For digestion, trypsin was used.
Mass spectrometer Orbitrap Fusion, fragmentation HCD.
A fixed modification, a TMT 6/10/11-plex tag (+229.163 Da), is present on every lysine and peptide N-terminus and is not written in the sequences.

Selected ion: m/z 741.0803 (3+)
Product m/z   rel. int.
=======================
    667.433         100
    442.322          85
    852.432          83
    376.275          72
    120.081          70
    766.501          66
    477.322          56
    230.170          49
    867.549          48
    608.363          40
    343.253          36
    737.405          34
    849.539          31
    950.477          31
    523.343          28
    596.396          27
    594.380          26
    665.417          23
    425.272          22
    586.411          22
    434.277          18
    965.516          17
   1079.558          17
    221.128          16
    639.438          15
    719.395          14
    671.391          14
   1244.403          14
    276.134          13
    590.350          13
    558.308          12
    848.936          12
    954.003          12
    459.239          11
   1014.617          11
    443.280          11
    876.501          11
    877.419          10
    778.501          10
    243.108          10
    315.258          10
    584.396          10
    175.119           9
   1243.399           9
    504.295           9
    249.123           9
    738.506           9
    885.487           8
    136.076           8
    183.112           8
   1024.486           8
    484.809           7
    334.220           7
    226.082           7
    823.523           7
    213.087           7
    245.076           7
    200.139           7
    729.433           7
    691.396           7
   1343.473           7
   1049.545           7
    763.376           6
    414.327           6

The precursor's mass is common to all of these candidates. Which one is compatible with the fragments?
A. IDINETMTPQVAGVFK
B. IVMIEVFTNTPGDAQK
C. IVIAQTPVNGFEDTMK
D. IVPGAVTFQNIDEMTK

Which one? D, IVPGAVTFQNIDEMTK. Looking at matched b and y ions, we get 5 for A, 3 for B, 5 for C and 14 for D.

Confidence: very high
Matched peaks:
ion	m/z
immonium F	120.081
TF-28 internal	221.128
whole tag	230.170
QN internal	243.108
DE internal	245.076
TF internal	249.123
FQ internal	276.134
a1	315.258
b1	343.253
y1	376.275
a2	414.327
b2	442.322
y2	477.322
y3-18	590.350
b4	596.396
y3	608.363
a5	639.438
b5	667.433
y4-18	719.395
y4	737.405
a6	738.506
b6	766.501
b7-18	849.539
y5	852.432
b7	867.549
y6	965.516
b8	1014.617
y7	1079.558